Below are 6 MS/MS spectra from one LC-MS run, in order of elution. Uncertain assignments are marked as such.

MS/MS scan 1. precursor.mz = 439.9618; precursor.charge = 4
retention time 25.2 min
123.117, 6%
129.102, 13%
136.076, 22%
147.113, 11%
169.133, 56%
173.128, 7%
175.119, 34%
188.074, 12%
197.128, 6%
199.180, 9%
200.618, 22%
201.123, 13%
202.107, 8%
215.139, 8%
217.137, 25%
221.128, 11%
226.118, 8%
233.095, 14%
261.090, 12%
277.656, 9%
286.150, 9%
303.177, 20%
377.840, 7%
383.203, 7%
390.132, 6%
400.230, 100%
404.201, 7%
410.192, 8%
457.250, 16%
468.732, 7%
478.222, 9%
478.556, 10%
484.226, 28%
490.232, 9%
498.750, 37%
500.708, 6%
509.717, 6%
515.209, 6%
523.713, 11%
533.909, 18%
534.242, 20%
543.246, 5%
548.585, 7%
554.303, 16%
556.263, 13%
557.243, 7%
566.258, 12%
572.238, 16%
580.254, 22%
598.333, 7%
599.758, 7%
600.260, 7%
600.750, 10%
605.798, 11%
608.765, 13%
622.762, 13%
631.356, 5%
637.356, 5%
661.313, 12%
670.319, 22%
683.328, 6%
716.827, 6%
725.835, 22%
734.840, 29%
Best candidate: LMEEVDKYIPTPQR with a calcium ion in place of two protons (+37.947 Da) (unlocalised), tentative
Interpreted peaks:
  175.119 y1
  303.177 y2
  400.230 y3
  200.618 y3++
  598.333 y5
  548.585 y13+++
  523.713 b8++
  580.254 b9++
  286.150 y2-NH3
  383.203 y3-NH3
  683.328 y11-H2O++
  217.137 a2
  390.132 internal MEE
  136.076 Y immonium

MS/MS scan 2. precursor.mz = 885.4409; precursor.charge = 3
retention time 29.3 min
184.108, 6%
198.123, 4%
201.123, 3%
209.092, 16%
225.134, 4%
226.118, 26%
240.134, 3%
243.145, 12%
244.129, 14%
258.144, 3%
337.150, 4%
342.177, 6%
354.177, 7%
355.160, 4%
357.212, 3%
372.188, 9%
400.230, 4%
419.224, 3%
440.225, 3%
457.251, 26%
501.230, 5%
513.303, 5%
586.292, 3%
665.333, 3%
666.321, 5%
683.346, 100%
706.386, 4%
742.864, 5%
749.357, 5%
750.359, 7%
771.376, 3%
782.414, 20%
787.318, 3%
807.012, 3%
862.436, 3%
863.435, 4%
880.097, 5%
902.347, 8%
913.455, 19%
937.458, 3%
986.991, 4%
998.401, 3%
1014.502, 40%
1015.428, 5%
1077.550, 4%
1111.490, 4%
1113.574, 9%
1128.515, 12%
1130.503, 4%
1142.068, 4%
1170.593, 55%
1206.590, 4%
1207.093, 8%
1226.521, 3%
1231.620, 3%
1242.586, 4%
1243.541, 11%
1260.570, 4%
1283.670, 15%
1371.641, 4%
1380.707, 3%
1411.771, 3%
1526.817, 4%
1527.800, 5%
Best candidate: NKEEN(+0.98)GNDLIDKIGVTMVPEGPAGR, leaning; NKEENGN(+0.98)DLIDKIGVTMVPEGPAGR, doubtful
Interpreted peaks under the best match:
  400.230 y4
  457.251 y5
  586.292 y6
  683.346 y7
  342.177 y7++
  782.414 y8
  913.455 y9
  1014.502 y10
  1113.574 y11
  1170.593 y12
  1283.670 y13
  1411.771 y14
  706.386 y14++
  1077.550 y21++
  1142.068 y22++
  1206.590 y23++
  243.145 b2
  372.188 b3
  501.230 b4
  787.318 b7
  902.347 b8
  1015.428 b9
  1128.515 b10
  1243.541 b11
  1371.641 b12
  742.864 b13++
  771.376 b14++
  440.225 y5-NH3
  665.333 y7-H2O
  666.321 y7-NH3
  225.134 b2-H2O
  226.118 b2-NH3
  354.177 b3-H2O
  355.160 b3-NH3
  998.401 b9-NH3
  1111.490 b10-NH3
  1226.521 b11-NH3
  862.436 b16-H2O++
  201.123 internal VT
  240.134 internal KE-H2O
  244.129 internal DK
  258.144 internal KE
  357.212 internal IDK
  1207.093 y23++ M+1

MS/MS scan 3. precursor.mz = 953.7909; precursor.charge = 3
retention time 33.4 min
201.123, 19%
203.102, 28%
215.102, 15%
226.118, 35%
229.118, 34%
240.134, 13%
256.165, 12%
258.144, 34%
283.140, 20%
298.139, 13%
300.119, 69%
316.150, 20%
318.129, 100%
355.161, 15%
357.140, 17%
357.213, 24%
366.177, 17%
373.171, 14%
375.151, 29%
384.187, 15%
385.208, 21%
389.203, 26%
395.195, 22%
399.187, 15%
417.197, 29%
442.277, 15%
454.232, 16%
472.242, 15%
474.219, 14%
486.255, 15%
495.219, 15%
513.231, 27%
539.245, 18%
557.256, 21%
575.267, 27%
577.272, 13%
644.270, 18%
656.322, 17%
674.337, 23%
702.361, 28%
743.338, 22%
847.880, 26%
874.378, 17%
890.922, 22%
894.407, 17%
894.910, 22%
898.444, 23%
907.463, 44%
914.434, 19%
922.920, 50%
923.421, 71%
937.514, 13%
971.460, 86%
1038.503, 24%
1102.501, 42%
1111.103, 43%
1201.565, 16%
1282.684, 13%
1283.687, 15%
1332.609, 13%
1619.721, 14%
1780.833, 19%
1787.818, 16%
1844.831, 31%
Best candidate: TTDVTGVVELPQGTEMVMPGDH(+57.02)ITM(+15.99)K, leaning
Interpreted peaks:
  395.195 y3
  702.361 y5
  971.460 y8
  1102.501 y9
  1201.565 y10
  1332.609 y11
  1619.721 y14
  1844.831 y16
  922.920 y16++
  203.102 b2
  318.129 b3
  417.197 b4
  575.267 b6
  674.337 b7
  907.463 y8-CH4SO
  1038.503 y9-CH4SO
  1780.833 y16-CH4SO
  890.922 y16-CH4SO++
  300.119 b3-H2O
  399.187 b4-H2O
  557.256 b6-H2O
  656.322 b7-H2O
  389.203 a4
  201.123 internal VT
  215.102 internal DV
  226.118 internal PQ
  229.118 internal VE
  240.134 internal VTG-H2O
  256.165 internal GVV
  258.144 internal VTG
  283.140 internal PQG
  298.139 internal TDV-H2O
  316.150 internal TDV
  357.213 internal VTGV
  373.171 internal DVTG
  384.187 internal PQGT
  385.208 internal GVVE
  513.231 internal PQGTE
  577.272 internal PGDH(+57.02)I
  644.270 internal PQGTEM
  923.421 y16++ M+1

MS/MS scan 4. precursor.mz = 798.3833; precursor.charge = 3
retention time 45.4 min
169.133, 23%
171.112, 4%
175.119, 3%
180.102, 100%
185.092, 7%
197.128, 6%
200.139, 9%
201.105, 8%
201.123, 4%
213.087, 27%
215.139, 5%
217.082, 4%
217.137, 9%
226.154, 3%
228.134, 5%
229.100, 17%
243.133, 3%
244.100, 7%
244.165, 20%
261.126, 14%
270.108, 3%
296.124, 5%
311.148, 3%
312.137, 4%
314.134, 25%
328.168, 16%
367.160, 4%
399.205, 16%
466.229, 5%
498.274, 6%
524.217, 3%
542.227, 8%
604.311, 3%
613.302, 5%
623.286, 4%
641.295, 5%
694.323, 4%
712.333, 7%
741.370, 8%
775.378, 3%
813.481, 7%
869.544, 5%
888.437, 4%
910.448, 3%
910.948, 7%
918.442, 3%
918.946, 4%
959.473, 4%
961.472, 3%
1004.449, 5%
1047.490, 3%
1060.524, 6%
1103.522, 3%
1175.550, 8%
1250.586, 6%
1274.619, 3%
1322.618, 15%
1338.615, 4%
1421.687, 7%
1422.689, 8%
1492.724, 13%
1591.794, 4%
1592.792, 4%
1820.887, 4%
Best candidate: LM(+15.99)PN(+0.98)TPMVAVFDTAFHQTMPK, fairly confident
Intensity explained: 25%
Interpreted peaks:
  244.165 y2
  604.311 y5
  741.370 y6
  888.437 y7
  959.473 y8
  1060.524 y9
  1175.550 y10
  1322.618 y11
  1421.687 y12
  1492.724 y13
  1591.794 y14
  910.448 y16++
  261.126 b2
  226.154 y2-H2O
  197.128 b2-CH4SO
  910.948 y16++ M+1
  1422.689 y12 M+1
  1592.792 y14 M+1

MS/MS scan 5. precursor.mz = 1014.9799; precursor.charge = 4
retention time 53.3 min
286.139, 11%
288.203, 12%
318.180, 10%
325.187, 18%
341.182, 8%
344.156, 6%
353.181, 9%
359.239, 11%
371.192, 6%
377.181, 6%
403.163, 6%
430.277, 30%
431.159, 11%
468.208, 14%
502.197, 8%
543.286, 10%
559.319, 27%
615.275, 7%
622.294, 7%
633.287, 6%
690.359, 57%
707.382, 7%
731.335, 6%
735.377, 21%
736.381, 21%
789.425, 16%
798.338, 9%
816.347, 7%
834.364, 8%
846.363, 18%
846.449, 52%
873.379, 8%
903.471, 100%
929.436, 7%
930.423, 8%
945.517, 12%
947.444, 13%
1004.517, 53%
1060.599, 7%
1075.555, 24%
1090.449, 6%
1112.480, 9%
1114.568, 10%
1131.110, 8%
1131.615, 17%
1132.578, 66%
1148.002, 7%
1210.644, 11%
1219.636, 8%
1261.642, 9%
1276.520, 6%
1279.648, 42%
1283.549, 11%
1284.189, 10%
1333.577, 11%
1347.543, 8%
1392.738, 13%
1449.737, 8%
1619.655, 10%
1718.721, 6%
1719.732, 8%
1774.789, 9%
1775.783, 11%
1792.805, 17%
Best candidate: EAGIDFVNLPDEEFDDPMGEASGAGVIFGATGGVMEAALR as its M+2 isotope, fairly confident; EAGIDFVN(+0.98)LPDEEFDDPMGEASGAGVIFGATGGVMEAALR as its M+1 isotope, doubtful
Intensity explained: 61% | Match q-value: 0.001
Interpreted peaks under the best match:
  288.203 y2
  359.239 y3
  430.277 y4
  559.319 y5
  690.359 y6
  789.425 y7
  846.449 y8
  903.471 y9
  1004.517 y10
  1075.555 y11
  1132.578 y12
  1279.648 y13
  1392.738 y14
  371.192 b4
  633.287 b6
  1114.568 y12-H2O
  1261.642 y13-H2O
  353.181 b4-H2O
  468.208 b5-H2O
  615.275 b6-H2O
  286.139 internal GID
  318.180 internal IFG
  325.187 internal NLP
  377.181 internal FGAT
  403.163 internal MEAA

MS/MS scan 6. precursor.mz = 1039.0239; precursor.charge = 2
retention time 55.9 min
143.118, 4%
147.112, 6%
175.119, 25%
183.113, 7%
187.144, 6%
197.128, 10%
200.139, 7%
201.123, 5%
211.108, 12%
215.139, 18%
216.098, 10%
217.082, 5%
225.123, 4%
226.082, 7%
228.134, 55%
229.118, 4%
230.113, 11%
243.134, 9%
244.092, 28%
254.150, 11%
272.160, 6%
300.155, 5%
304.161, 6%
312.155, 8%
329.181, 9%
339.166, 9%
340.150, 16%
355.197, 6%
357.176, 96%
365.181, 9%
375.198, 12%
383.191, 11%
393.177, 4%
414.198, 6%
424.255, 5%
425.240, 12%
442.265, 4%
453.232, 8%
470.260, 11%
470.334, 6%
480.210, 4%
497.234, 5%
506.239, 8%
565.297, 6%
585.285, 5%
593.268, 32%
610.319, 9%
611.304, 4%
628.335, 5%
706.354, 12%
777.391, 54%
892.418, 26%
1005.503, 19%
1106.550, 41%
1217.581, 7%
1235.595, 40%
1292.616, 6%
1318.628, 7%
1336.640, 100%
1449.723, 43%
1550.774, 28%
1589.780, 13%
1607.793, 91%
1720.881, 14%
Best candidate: LNQ(+0.98)IGTLTETLDAISMAER, fairly confident; LN(+0.98)QIGTLTETLDAISMAER, doubtful
Intensity explained: 89% | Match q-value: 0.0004
Interpreted peaks under the best match:
  175.119 y1
  304.161 y2
  375.198 y3
  506.239 y4
  593.268 y5
  706.354 y6
  777.391 y7
  892.418 y8
  1005.503 y9
  1106.550 y10
  1235.595 y11
  1336.640 y12
  1449.723 y13
  1550.774 y14
  1607.793 y15
  1720.881 y16
  228.134 b2
  357.176 b3
  470.260 b4
  628.335 b6
  1217.581 y11-H2O
  1318.628 y12-H2O
  1589.780 y15-H2O
  211.108 b2-NH3
  339.166 b3-H2O
  340.150 b3-NH3
  453.232 b4-NH3
  610.319 b6-H2O
  611.304 b6-NH3
  200.139 a2
  329.181 a3
  442.265 a4
  183.113 internal IS-H2O
  187.144 internal TL-CO
  197.128 internal TL-H2O
  201.123 internal IS
  215.139 internal TL
  216.098 internal NQ(+0.98)-CO
  229.118 internal LD
  243.134 internal Q(+0.98)I
  244.092 internal NQ(+0.98)
  254.150 internal IGT-H2O
  272.160 internal IGT
  300.155 internal Q(+0.98)IG
  414.198 internal NQ(+0.98)IG

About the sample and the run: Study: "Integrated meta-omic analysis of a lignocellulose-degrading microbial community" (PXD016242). Sample details: organism: SEM1b microbial consortium (Ruminiclostridium thermocellum, Coprothermobacter proteolyticus, Methanothermobacter thermautotrophicus and others); material: cells from culture; medium: spruce cellulose medium; time: 13 h. The proteins had been digested by trypsin. Acquired on Q Exactive with HCD.